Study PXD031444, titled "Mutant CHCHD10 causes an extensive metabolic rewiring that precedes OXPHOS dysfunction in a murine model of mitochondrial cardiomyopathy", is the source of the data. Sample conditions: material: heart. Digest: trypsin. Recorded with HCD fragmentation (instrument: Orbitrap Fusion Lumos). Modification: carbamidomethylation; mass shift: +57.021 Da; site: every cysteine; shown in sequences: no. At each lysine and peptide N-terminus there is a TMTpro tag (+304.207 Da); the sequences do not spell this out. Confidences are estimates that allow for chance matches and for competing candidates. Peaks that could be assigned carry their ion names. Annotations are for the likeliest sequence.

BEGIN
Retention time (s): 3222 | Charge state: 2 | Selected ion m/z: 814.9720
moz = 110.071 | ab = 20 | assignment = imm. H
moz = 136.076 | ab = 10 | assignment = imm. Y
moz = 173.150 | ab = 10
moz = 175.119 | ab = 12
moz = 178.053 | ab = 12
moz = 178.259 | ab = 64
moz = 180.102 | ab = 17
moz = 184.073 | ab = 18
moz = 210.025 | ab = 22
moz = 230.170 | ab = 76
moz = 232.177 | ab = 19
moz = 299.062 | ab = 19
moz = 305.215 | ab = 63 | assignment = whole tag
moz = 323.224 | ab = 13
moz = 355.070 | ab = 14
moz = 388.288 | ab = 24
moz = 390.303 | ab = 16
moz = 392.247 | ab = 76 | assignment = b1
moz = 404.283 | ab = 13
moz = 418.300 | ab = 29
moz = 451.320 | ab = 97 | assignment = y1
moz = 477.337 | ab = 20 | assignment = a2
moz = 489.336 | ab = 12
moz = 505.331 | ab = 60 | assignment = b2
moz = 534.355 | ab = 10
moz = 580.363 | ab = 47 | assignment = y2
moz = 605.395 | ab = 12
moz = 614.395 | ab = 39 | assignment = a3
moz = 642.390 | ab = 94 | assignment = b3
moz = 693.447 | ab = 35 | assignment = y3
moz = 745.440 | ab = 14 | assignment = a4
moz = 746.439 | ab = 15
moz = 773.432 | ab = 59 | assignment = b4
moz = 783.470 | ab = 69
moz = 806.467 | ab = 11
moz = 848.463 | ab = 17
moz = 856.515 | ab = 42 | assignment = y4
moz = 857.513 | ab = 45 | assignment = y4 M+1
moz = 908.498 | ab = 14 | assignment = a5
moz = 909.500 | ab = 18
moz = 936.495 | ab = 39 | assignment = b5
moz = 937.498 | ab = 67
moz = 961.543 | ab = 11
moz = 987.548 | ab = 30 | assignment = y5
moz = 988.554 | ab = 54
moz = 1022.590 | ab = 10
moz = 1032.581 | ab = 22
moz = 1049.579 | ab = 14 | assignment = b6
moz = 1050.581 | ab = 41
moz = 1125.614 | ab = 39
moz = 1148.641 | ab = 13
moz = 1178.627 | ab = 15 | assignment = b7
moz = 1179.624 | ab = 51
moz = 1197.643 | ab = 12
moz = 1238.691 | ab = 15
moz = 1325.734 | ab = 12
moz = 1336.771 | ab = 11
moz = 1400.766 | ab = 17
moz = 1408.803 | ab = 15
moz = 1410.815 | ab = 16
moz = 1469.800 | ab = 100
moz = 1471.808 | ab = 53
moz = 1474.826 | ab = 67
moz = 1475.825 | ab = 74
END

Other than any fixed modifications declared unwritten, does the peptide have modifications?
No, none to report.

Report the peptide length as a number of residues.
Length: 8 residues.

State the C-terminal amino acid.
Lysine (K)

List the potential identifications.
* SLHMYLEK	99%

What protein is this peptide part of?
Enoyl-CoA delta isomerase 1, mitochondrial (Eci1, P42125), residues 276 to 283.

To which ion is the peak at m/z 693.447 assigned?
m/z 693.447 is labelled y3, which refers to the last 3 residues (LEK), charge 1+.

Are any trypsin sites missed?
No, none.